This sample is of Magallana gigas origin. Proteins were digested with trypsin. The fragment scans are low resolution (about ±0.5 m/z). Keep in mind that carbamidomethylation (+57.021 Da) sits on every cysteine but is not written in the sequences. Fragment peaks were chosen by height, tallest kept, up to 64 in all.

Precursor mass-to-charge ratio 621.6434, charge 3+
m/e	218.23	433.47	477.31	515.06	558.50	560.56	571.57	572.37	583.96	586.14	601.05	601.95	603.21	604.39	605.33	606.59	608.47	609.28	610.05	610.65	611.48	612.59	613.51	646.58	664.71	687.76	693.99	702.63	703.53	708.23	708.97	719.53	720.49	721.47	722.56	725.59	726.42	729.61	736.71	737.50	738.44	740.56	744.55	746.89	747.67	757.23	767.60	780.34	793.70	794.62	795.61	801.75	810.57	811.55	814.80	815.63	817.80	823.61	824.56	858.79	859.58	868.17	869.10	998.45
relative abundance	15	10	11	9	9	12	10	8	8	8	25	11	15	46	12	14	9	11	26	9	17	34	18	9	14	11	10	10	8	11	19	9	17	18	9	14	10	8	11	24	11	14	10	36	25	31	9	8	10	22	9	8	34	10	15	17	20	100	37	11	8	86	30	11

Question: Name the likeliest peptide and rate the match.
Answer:
1) KDFTEVYDKLFSGDAK | confident, 99%

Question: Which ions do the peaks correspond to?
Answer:
y2+	218.23
y8++	433.47
y5+	477.31
b5-NH3+	604.39
b5-NH3+ isotope	605.33
b11++	693.99
b6+	720.49
y7+ or b12++	737.50
b13-H2O++	757.23
y14++	810.57
b14++	823.61
y15++	868.17
b8+	998.45

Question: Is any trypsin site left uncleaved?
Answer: 2 found, after K1 and K9.